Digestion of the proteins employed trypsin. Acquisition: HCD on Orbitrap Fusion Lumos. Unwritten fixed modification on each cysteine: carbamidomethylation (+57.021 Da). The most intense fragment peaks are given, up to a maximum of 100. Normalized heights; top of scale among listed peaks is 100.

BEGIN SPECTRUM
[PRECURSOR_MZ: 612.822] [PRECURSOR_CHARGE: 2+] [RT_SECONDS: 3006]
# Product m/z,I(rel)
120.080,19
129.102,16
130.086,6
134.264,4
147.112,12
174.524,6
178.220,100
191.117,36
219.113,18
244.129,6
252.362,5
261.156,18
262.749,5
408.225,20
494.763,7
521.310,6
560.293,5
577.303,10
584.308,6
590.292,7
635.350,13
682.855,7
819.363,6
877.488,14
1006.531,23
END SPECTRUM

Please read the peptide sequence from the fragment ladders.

The neutral mass of the precursor (m/z 612.822, 2+) is 1223.629 Da.

y series, C-terminal end first, starting from the mass of water plus a proton (19.018):
y1 147.112: +128.094 = K
y2 261.156: +114.044 = N
y3 408.225: +147.069 = F
y4 521.310: +113.085 = L/I
y5 635.350: +114.040 = N
y 877.488: +242.138 = possibly E + L/I, or K + N (order not shown)
y 1006.531: +129.043 = E
The whole peptide (MH+) lies 218.11 above the last y ion, matching possibly A + F (order not shown)

b ions read from the N-terminal end; the starting point is a proton (1.007):
b2 219.113: +218.106 = possibly A + F (order not shown)
b 590.292: +371.179 = a gap that this step does not resolve

These singly charged ions give only part of the sequence: <gap 218.106>E<gap 242.138>NLFNK. L is written for L/I.

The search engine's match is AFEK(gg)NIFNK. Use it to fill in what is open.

218.106: AF, 218.106 by calculation
242.138: K(gg), 242.138 by calculation
Peptide mass: 1223.630 Da (calculated).

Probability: 99%
Peak identities: 120.08 imm. F, 129.10 y1-H2O, 130.09 y1-NH3, 147.11 y1, 191.12 a2, 219.11 b2, 244.13 y2-NH3, 261.16 y2, 408.23 y3, 494.76 y7-H2O++, 521.31 y4, 577.30 y8++, 590.29 b4, 635.35 y5, 877.49 y6, 1006.53 y7